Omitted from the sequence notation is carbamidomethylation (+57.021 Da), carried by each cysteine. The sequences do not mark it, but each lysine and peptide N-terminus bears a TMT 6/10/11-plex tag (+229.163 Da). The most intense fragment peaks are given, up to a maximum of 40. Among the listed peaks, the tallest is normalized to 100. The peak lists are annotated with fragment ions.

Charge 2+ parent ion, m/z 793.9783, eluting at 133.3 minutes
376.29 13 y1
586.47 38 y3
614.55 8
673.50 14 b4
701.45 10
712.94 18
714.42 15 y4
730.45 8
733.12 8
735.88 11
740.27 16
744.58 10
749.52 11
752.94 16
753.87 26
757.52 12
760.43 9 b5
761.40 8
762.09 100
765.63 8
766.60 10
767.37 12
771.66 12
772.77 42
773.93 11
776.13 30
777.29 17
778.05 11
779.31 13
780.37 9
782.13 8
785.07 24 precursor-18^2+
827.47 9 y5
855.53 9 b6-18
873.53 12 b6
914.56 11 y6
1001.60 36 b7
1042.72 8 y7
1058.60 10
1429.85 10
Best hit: DSLQSLQPLK
Confidence in the match: very strong
Modifications: only the fixed ones
Calculated monoisotopic mass: 1585.9445 Da
Mass error: -1.5 ppm
Intensity explained: 30%
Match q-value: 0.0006
Protein match: Signal-induced proliferation-associated 1-like protein 3 (Sipa1l3, G3X9J0)
Organism: Mus musculus
Neutral mass: 1585.942 Da
Residues whose order the peaks leave open: D1-L3, P8-L9

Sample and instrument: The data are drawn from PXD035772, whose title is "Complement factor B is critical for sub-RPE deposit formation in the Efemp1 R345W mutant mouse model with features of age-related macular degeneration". Sample from Mus musculus. The sample was digested using trypsin. MS/MS on Orbitrap Fusion Lumos, fragmentation by CID. Fragment m/z values are accurate only to about 0.5.